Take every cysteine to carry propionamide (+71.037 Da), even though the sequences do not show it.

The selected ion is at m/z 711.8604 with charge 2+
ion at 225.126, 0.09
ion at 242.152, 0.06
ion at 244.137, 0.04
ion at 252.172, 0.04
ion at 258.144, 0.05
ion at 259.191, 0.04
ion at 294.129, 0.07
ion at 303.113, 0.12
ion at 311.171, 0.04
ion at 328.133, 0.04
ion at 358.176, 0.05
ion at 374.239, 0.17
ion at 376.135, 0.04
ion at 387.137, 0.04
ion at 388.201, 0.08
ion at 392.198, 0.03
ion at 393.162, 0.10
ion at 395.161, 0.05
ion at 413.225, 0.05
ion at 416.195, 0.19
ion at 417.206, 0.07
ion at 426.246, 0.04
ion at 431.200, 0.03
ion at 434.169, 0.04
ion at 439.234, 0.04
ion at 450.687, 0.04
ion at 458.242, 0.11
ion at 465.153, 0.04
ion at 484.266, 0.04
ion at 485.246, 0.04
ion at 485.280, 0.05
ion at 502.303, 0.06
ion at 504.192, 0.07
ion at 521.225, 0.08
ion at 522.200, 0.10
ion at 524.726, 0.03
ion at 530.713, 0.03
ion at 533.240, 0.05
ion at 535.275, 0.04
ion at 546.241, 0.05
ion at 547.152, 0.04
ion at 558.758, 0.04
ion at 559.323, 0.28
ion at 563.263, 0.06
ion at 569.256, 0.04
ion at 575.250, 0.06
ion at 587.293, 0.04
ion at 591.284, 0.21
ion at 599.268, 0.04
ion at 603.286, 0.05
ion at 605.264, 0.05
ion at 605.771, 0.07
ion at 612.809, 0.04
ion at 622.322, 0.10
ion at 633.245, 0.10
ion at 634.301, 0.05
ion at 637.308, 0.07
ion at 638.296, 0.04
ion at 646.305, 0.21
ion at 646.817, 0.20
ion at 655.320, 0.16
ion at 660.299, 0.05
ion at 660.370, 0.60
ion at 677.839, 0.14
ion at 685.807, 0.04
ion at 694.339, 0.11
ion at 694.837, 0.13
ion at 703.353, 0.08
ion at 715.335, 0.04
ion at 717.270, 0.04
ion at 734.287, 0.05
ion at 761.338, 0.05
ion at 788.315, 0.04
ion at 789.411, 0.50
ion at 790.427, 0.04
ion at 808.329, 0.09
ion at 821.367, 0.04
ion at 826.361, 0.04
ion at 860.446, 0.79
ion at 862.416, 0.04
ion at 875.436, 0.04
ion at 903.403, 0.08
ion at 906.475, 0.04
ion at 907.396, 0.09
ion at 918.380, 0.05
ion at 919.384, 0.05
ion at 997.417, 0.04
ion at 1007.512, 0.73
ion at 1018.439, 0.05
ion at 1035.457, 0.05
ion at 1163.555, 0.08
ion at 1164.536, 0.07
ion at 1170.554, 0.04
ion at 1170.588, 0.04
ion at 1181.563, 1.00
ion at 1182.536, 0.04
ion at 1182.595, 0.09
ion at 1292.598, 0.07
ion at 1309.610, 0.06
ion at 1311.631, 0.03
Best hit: IQCFAETGQVQK
Assignment confidence: almost certain
Close rivals: none found
PTMs: only the fixed ones
Calculated mass: 1421.6973 Da
Precursor error: +6.3 ppm
Cleavages seen: 9 of 11
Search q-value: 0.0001
From protein: Clathrin heavy chain 1 (CLTC, Q00610)
Location: 489-500
Organism: Homo sapiens
Observed mass: 1421.706 Da
Cleavage: one end was not made by the enzyme
Order not shown by the fragments: V10-K12
Assigned peaks: y3 374.239, y4 502.303, y5 559.323, y6 660.370, y7 789.411, y8 860.446, y9 1007.512, y10 1181.563, y10++ 591.284, y11 1309.610, y11++ 655.320, b2 242.152, b3 416.195, b4 563.263, b5 634.301, y2-NH3 258.144, y4-NH3 485.280, y10-H2O 1163.555, y10-NH3 1164.536, y11-NH3 1292.598, y11-H2O++ 646.305, b2-NH3 225.126, b4-NH3 546.241, b8-H2O 903.403, a3 388.201, precursor-NH3++ 703.353, QC internal 303.113, CFA internal 393.162, CFAE internal 522.200

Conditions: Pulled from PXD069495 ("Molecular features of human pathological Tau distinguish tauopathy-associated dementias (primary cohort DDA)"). The analysed material came from Homo sapiens. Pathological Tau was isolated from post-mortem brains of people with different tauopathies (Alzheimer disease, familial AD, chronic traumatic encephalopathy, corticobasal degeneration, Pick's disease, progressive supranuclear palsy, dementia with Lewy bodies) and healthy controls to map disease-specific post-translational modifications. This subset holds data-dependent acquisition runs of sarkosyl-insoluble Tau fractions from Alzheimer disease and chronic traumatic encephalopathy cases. The protease here was trypsin. Source instrument: timsTOF Pro.